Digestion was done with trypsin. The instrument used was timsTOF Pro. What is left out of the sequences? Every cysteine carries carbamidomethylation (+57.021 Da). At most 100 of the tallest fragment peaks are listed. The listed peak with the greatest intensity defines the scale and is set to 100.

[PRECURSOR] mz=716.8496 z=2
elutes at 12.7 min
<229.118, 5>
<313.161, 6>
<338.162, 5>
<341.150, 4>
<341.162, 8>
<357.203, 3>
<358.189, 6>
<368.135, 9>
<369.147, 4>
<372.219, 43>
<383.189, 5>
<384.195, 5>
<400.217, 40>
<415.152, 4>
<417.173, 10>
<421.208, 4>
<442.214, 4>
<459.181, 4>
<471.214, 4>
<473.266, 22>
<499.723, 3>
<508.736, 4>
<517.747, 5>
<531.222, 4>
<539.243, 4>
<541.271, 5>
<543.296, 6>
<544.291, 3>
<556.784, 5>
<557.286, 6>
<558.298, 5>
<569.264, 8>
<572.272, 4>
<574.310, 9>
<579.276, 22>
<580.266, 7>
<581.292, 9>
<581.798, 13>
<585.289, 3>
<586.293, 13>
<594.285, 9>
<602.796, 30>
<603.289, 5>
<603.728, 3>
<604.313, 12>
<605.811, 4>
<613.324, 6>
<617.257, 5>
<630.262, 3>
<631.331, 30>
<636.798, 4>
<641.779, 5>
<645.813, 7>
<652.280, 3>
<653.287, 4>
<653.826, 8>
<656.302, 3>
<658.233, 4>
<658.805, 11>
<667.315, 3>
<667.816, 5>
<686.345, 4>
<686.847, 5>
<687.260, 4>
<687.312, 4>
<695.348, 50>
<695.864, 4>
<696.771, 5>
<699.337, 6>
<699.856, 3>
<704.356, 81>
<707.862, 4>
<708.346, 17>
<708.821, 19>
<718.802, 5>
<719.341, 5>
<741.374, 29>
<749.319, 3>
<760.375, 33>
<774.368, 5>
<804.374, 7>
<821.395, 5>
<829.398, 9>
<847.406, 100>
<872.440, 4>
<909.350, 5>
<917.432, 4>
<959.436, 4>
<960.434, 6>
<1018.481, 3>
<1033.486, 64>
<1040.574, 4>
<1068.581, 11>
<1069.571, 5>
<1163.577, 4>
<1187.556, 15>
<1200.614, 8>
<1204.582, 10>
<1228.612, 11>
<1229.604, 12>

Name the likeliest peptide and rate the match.
1. VEK(+43.01)WSEGTTPQK, probability 90%

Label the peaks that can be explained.
- y3, 372.219
- y4, 473.266
- y5, 574.310
- y6, 631.331
- y7, 760.375
- y8, 847.406
- y9, 1033.486
- y10, 1204.582
- y10(2+), 602.796
- y11(2+), 667.315
- b2, 229.118
- b3, 400.217
- b4, 586.293
- b8, 960.434
- y5-NH3, 557.286
- y6-H2O, 613.324
- y8-H2O, 829.398
- y9-NH3(2+), 508.736
- y10-NH3, 1187.556
- y10-NH3(2+), 594.285
- y11-NH3(2+), 658.805
- b3-NH3, 383.189
- b4-NH3, 569.264
- b5-NH3, 656.302
- a4, 558.298
- prec-NH3(2+), 708.346
- y11(2+) M+1, 667.816

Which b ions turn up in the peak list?
b2, b3, b4 and b8.

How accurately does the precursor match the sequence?
Calculated m/z: 716.8570; error: -10.3 ppm.